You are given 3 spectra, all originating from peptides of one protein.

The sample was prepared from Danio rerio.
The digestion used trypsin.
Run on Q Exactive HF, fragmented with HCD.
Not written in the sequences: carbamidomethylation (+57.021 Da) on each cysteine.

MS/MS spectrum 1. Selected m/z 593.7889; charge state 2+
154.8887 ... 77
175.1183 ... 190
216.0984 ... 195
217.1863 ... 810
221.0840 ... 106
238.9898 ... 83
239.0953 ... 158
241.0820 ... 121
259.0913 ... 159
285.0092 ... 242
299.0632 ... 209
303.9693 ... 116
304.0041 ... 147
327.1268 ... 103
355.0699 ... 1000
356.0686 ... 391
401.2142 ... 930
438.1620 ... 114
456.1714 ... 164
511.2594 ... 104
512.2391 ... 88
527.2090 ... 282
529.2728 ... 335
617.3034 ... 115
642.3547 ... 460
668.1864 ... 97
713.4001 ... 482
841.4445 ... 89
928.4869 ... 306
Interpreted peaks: 175.1183 [y1+ +R] | 401.2142 [y3+ +PE] | 529.2728 [y4+ +Q] | 642.3547 [y5+ +L] | 713.4001 [y6+ +A] | 841.4445 [y7+ +Q] | 928.4869 [y8+ +S] | 259.0913 [b2+ +EE] | 511.2594 [y4-H2O+] | 512.2391 [y4-NH3+] | 241.0820 [b2-H2O+] | 456.1714 [b4-H2O+] | 527.2090 [b5-H2O+] | 216.0984 [internal SQ]
Peptide: EESQALQPER, very high

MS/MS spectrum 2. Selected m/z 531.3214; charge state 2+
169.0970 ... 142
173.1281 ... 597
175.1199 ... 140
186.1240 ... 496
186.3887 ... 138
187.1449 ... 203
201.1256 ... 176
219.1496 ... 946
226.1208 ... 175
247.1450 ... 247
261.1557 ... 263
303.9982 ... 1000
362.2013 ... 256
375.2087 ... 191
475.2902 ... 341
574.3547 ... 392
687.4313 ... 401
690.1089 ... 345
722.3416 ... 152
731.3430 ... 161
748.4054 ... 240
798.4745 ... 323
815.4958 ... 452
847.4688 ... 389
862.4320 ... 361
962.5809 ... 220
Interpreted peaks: 261.1557 [y2+ +NK] | 362.2013 [y3+ +T] | 475.2902 [y4+ +L] | 574.3547 [y5+ +V] | 687.4313 [y6+ +L] | 815.4958 [y7+ +Q] | 962.5809 [y8+ +F] | 247.1450 [b2+ +VF] | 375.2087 [b3+ +Q] | 798.4745 [y7-NH3+] | 219.1496 [a2+]
Peptide: VFQLVLTNK, very high

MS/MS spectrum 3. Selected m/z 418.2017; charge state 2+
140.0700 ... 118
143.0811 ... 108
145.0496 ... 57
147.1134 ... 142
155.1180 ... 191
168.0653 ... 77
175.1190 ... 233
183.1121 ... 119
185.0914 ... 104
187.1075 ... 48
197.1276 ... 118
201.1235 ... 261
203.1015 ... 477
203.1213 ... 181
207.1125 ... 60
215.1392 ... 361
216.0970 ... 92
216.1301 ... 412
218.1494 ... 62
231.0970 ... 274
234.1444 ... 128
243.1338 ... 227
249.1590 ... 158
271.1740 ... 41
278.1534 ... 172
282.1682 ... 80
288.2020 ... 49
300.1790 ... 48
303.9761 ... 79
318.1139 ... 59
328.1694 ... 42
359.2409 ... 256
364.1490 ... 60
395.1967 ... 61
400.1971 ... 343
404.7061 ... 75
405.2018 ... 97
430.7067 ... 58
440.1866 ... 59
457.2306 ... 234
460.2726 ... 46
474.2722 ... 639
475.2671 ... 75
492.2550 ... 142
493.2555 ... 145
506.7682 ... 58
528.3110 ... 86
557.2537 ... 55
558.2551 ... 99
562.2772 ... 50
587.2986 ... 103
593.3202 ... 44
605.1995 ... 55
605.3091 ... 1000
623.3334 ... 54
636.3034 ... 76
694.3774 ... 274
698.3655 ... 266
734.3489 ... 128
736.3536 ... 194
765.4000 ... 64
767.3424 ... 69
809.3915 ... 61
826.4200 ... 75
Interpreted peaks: 175.1190 [y1+ +R] | 288.2020 [y2+ +I] | 359.2409 [y3+ +A] | 474.2722 [y4+ +D] | 605.3091 [y5+ +M] | 734.3489 [y6+ +E] | 231.0970 [b2+ +TE] | 271.1740 [y2-NH3+] | 587.2986 [y5-H2O+] | 203.1015 [a2+] | 318.1139 [internal MDA]
Peptide: TEMDAIR, very high

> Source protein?
P-type phospholipid transporter (abca4b, F1R045).